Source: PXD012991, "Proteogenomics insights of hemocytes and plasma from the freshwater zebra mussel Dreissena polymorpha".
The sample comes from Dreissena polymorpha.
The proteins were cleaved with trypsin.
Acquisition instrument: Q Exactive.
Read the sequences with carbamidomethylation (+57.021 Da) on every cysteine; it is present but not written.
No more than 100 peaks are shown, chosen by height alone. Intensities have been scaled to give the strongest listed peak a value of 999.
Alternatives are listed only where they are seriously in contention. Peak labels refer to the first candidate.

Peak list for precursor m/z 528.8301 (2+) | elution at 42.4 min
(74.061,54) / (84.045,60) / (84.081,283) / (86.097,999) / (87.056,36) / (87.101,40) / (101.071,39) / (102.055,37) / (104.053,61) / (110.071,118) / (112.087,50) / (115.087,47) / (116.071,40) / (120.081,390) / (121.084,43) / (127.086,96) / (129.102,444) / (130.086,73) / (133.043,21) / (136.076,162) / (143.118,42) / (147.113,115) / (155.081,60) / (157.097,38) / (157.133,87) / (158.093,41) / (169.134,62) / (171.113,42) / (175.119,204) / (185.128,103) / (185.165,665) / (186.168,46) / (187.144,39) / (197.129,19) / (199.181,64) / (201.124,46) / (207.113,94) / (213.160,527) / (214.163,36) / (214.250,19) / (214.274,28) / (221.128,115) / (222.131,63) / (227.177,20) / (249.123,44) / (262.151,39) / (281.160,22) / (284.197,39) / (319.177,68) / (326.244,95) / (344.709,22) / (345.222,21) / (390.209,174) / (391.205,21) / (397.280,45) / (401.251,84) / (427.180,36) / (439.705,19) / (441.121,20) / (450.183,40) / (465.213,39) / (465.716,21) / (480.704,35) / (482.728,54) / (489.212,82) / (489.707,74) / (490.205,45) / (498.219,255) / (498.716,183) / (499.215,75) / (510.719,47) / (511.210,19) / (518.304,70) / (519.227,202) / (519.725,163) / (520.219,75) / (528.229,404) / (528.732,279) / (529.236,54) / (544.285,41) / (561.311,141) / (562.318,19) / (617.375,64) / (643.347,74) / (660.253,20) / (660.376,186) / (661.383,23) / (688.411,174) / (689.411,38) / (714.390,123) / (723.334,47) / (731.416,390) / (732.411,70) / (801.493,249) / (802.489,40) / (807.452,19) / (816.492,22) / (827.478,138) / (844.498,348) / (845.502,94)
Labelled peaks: 175.12 (y1), 262.15 (y2), 390.21 (y4), 561.31 (y5), 281.16 (y5²⁺), 660.38 (y6), 731.42 (y7), 844.50 (y8), 213.16 (b2), 326.24 (b3), 397.28 (b4), 158.09 (y1-NH3), 544.29 (y5-NH3), 643.35 (y6-NH3), 714.39 (y7-NH3), 827.48 (y8-NH3), 185.17 (a2), 143.12 (AV-CO internal), 157.13 (IA-CO internal), 171.11 (AV internal), 185.13 (IA internal), 199.18 (II-CO internal), 227.18 (II internal), 284.20 (IAV internal), 86.10 (Imm-L/I), 112.09 (Imm-R-NH3), 87.10 (Imm-L/I M+1), 186.17 (a2 M+1), 214.16 (b2 M+1), 562.32 (y5 M+1), 661.38 (y6 M+1), 845.50 (y8 M+1)
First choice: VIIAVK[Carbamyl]AGSR (confidence 90%)
Molecular formula: C46H85N15O13
Calculated mass: 1055.6451 Da
Explained intensity: 45%
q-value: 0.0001
Protein match: Peptidase M16 N-terminal domain-containing protein (DPMN_026817, A0A9D4LU38)
Protein's organism: Dreissena polymorpha
Order not shown by the fragments: V1-I2, A7-G8